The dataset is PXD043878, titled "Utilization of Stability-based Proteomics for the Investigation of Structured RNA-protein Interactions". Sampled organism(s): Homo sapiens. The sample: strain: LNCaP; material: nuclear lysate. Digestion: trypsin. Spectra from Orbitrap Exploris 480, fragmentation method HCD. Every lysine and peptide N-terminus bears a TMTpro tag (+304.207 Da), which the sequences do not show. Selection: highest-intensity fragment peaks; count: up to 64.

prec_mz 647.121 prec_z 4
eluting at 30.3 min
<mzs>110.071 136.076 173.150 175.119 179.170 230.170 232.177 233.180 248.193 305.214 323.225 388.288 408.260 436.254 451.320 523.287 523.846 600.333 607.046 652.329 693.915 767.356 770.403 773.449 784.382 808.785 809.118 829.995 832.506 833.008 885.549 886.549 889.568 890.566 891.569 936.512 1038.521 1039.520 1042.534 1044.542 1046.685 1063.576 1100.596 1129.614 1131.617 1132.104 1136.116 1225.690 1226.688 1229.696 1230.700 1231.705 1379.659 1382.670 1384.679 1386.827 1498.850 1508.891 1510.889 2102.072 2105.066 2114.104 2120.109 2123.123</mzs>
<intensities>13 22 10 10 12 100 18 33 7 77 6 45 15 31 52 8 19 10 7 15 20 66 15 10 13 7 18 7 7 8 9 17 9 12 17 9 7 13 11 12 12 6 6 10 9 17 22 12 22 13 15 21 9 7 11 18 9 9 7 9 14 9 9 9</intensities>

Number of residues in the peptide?
A total of 11 residues.

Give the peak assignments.
y1 +K: 451.320
y3 +YK: 1046.685
y3^2+: 523.846
y6 +PQD: 1386.827
y6^2+: 693.915
y7^3+ +K: 607.046
b1 +M: 436.254
b2 +S: 523.287
b3 +E: 652.329
b4 +D: 767.356
b5^2+ +K: 600.333
b8^2+ +PQD: 770.403
a1: 408.260
DKPQ internal: 773.449
PQDYK internal: 936.512
Imm-Y: 136.076
tag ion: 305.214

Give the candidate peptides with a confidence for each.
MSEDKPQDYKK (confidence 99%)

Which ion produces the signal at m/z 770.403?
m/z 770.403 is b8^2+: the first 8 residues (MSEDKPQD), charge 2+.